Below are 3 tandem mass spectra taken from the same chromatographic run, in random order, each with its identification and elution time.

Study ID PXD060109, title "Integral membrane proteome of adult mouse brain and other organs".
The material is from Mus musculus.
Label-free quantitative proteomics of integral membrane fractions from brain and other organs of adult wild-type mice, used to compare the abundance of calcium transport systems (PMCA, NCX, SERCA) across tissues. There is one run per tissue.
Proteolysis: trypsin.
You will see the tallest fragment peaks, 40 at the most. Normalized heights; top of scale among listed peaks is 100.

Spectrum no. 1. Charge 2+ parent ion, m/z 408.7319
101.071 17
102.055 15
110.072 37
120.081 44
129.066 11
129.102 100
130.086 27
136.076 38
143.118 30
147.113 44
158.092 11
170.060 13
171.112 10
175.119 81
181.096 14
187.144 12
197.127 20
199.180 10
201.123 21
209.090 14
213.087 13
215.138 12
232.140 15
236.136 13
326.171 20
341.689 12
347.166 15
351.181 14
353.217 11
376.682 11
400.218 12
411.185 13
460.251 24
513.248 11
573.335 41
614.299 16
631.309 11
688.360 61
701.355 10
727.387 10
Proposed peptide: KDILGDR (99%)
Interpreted peaks:
ion	m/z
y1-NH3	158.09
y1	175.12
y3	347.17
precursor-NH3^2	400.22
y4	460.25
y5	573.34
y6	688.36
Elution time: 53.5 minutes

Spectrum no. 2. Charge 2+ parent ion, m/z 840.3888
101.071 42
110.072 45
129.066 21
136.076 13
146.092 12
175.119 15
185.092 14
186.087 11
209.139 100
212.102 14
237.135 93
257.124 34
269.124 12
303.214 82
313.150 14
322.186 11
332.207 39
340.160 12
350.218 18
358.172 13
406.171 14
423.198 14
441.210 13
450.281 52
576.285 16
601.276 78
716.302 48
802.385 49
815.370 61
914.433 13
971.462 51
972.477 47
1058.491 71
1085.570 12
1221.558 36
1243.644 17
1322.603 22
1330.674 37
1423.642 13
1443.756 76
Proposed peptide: AGQTTYSGVVDC[Trioxidation]FRK (90%)
Interpreted peaks:
ion	m/z
a2	101.07
b2	129.07
Y immonium	136.08
internal-GQ	186.09
b3	257.12
y2	303.21
b4-H2O	340.16
b4	358.17
b5-H2O	441.21
y3	450.28
y4	601.28
y5	716.30
y6	815.37
y7	914.43
y8	971.46
y9	1058.49
y10	1221.56
y11	1322.60
y12	1423.64
Elution time: 71.2 minutes

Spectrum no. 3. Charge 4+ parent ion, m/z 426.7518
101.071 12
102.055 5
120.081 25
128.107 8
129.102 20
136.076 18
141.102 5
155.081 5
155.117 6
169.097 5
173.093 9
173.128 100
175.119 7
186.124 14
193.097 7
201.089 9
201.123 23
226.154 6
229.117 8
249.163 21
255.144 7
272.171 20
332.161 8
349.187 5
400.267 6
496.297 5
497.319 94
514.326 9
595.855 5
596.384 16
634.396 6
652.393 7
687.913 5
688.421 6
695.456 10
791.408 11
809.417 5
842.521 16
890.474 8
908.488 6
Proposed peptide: TVEALYK[Carbamidomethyl]FVVPKPR (90%)
Interpreted peaks:
ion	m/z
E immonium	102.06
F immonium	120.08
Y immonium	136.08
internal-EA-CO	173.09
a2	173.13
y1	175.12
internal-EA	201.09
b2	201.12
internal-PK	226.15
internal-VE	229.12
y4^2	249.16
y2-NH3	255.14
y2	272.17
internal-YK[Carbamidomethyl]	349.19
y3	400.27
y4	497.32
y8^2	514.33
y9^2	595.86
y5	596.38
y10^2	652.39
y11^2	687.91
y11^2+i	688.42
y6	695.46
y7	842.52
Elution time: 95.0 minutes